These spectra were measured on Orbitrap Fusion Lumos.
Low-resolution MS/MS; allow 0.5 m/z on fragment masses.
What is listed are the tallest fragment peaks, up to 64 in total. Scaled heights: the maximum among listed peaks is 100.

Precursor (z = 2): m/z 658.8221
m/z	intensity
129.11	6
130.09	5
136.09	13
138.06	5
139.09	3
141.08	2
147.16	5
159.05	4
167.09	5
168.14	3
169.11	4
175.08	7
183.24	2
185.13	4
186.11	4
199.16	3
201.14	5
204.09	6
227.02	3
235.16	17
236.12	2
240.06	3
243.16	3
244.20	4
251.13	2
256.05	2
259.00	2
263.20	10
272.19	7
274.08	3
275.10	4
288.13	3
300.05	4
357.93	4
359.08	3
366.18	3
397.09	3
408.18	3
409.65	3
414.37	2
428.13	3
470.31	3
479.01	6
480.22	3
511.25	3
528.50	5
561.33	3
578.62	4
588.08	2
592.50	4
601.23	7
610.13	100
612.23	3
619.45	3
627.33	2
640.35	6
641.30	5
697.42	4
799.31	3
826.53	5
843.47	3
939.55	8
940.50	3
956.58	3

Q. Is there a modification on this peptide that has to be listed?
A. Yes, report phosphorylation on S9.

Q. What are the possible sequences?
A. YVIESNRIS[Phospho]R [fairly high, 95%]

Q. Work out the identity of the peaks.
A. precursor-H3PO4++ 610.13, a2 235.16, b2 263.20, y1 175.08, y2-H3PO4 244.20, y8-H3PO4 956.58, y7-H3PO4 843.47, y5-H3PO4 627.33